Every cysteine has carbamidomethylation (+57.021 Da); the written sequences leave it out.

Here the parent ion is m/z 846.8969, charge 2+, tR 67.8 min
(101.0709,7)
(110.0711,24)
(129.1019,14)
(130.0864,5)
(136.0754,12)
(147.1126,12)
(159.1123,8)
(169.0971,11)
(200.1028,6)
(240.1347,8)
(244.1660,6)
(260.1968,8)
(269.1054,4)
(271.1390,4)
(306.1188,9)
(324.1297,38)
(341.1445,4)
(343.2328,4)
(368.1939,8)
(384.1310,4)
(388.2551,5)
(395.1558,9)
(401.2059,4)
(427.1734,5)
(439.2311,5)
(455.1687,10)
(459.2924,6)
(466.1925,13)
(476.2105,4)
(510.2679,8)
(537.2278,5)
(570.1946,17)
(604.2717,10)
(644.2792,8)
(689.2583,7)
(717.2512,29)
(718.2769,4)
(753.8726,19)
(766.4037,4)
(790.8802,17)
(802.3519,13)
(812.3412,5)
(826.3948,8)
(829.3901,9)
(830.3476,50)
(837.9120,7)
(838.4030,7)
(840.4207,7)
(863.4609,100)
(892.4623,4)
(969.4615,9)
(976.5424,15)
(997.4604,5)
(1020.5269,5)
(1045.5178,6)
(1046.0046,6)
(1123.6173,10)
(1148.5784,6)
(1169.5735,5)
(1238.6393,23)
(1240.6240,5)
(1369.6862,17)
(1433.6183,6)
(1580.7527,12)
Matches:
* GEHMDFIPGSYAQIK (0.90)
PTMs: none; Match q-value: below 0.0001; Stretches of unproven order: G1-E2, G9-Y11
Fragment annotation: 863.4609: y(8); 830.3476: b(7); 324.1297: b(3); 110.0711: immonium H; 1238.6393: y(11); 753.8726: y(13)^2+; 1369.6862: y(12); 570.1946: b(5); 976.5424: y(9); 129.1019: y(1)-18; 802.3519: a(7); 147.1126: y(1); 136.0754: immonium Y; 604.2717: int. PGSYAQ; 455.1687: b(4); 1123.6173: y(10); 306.1188: b(3)-18; 644.2792: b(12)-18^2+; 260.1968: y(2); 101.0709: immonium Q; 459.2924: y(4); 200.1028: int. AQ; 1433.6183: b(13); 130.0864: y(1)-17; 812.3412: b(7)-18; 388.2551: y(3); 427.1734: a(4); 384.1310: int. HMD; 766.4037: y(7); 269.1054: int. HM; 476.2105: int. PGSYA

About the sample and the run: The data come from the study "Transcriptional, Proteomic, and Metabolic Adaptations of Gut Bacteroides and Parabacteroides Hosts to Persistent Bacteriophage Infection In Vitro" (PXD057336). Cleavage enzyme: trypsin. Spectra were recorded on Orbitrap Exploris 480 using HCD fragmentation.